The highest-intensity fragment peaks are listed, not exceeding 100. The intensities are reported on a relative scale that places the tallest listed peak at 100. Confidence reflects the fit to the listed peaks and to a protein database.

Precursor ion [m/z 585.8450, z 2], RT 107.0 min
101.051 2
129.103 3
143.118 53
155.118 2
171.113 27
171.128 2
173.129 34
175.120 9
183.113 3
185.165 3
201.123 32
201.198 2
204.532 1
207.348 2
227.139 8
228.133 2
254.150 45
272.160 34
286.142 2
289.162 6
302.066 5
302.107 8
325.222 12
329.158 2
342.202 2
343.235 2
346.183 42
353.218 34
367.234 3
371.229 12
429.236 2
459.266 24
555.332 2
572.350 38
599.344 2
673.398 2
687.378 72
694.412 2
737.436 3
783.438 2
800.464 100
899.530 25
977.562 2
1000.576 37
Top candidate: GITVLDLLGNR
Posterior probability: 0.99
PTMs: none
Formula: C51H91N15O16
Calculated mass: 1169.6768 Da
Intensity explained: 91%
Interpreted peaks:
800.464 y7+
687.378 y6+
143.118 a2+
254.150 b3-H2O+
346.183 y3+
572.350 y5+
1000.576 y9+
272.160 b3+
353.218 b4-H2O+
173.129 internal-TV-CO
201.123 internal-TV
171.113 b2+
899.530 y8+
459.266 y4+
371.229 b4+
175.120 y1+
289.162 y2+
183.113 internal-TV-H2O
342.202 internal-LDL
343.235 a4+
429.236 internal-TVLD
783.438 y7-NH3+
329.158 y3-NH3+
599.344 b6+
694.412 b7-H2O+

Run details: Digestion enzyme: trypsin. For these measurements the instrument was Q Exactive HF and fragmentation was done by HCD.